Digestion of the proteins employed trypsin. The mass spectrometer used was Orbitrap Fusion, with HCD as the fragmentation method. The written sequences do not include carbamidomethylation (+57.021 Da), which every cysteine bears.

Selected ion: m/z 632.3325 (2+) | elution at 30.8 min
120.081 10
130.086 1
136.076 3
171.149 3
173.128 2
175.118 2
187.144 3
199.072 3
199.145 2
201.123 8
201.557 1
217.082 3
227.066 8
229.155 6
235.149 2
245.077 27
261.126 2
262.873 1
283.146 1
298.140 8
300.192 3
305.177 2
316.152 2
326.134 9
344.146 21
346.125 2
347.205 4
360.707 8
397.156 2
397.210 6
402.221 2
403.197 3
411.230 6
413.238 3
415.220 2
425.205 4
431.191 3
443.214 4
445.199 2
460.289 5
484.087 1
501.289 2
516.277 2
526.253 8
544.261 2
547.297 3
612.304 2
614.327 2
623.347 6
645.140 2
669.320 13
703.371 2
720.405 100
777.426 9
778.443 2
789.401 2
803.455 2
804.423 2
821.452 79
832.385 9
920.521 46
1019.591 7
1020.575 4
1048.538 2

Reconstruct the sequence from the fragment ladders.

The 2+ precursor ion, m/z 632.3325, has neutral mass 1262.650 Da.

y ions, from the C-terminus, starting at water plus a proton (19.018):
y1 175.118: +156.100 = R
y3 347.205: +172.087 = a gap, perhaps A + T
y4 460.289: +113.084 = L/I
y5 623.347: +163.058 = Y
y6 720.405: +97.058 = P
y7 821.452: +101.047 = T
y8 920.521: +99.069 = V
y9 1019.591: +99.070 = V
Beyond the last y ion, up to the whole peptide (MH+): 244.07 = a gap, perhaps D + E

b-ion series, N-terminus onward, starting at 1.007 (a proton):
b2 245.077: +244.070 = a gap, perhaps D + E, or M(+15.99) + P
b3 344.146: +99.069 = V
b4 443.214: +99.068 = V
b5 544.261: +101.047 = T

Combined: (244.070 Da)VVTPYL(172.087 Da)R. These steps give only the mass of each gap. I and L are not distinguished.

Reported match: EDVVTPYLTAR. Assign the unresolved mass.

244.070: ED, 244.070 by calculation
172.087: TA, 172.085 by calculation
Peptide mass: 1262.651 Da (calculated).

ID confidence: 99%
Matched peaks: 136.076 = Imm-Y, 171.149 = int VV-CO, 173.128 = int VT-CO, 175.118 = y1, 199.145 = int VV, 201.123 = int VT, 217.082 = a2, 227.066 = b2-H2O, 245.077 = b2, 261.126 = int PY, 300.192 = int VVT, 316.152 = a3, 326.134 = b3-H2O, 344.146 = b3, 347.205 = y3, 360.707 = y6(2+), 402.221 = y7-H2O(2+), 411.230 = y7(2+), 415.220 = a4, 425.205 = b4-H2O, 443.214 = b4, 460.289 = y4, 501.289 = y9-H2O(2+), 526.253 = b5-H2O, 544.261 = b5, 623.347 = y5, 703.371 = y6-NH3, 720.405 = y6, 804.423 = y7-NH3, 821.452 = y7, 920.521 = y8, 1019.591 = y9